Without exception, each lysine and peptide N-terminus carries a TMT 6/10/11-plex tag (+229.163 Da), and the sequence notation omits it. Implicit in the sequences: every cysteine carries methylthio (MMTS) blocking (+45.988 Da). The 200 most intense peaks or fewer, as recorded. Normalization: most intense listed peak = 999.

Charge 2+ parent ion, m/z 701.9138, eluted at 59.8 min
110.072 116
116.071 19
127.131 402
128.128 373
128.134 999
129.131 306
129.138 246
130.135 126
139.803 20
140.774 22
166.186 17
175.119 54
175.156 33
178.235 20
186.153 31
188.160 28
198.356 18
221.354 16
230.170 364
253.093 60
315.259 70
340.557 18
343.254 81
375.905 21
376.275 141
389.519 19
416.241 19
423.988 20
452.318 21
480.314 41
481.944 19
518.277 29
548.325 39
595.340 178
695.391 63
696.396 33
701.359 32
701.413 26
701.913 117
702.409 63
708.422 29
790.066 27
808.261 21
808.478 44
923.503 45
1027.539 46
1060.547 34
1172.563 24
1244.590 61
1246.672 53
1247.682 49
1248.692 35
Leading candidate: LHDIFGDK
Match confidence: good
Competing matches: none found
Modifications: only the fixed ones
Monoisotopic mass: 1401.8022 Da
Matched intensity: 80%
Bond coverage: 6 of 7
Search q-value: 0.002
Species: Oryctolagus cuniculus
Observed mass: 1401.813 Da
Cleavage: one end was not made by the enzyme
Order taken from the database: G6-D7
Annotation: y1 (376.28); y3 (548.33); y4 (695.39); y5 (808.48); y6 (923.50); b1 (343.25); b2 (480.31); b3 (595.34); b4 (708.42); b7 (1027.54); a1 (315.26); a2 (452.32); int HD (253.09); immonium H (110.07); intact tag (230.17); tag reporter (127.13); tag reporter (128.13); tag reporter (128.13); tag reporter (129.13); tag reporter (129.14); tag reporter (130.14); y4 isotope (696.40)

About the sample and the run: The specimen is from Oryctolagus cuniculus. Sample details: strain: New Zealand White; material: left ventricular myocardium; tmt channels: daunorubicin-treated and saline control, 3 animals each. The proteins were cleaved with trypsin. Acquisition details: instrument Q Exactive, fragmentation HCD.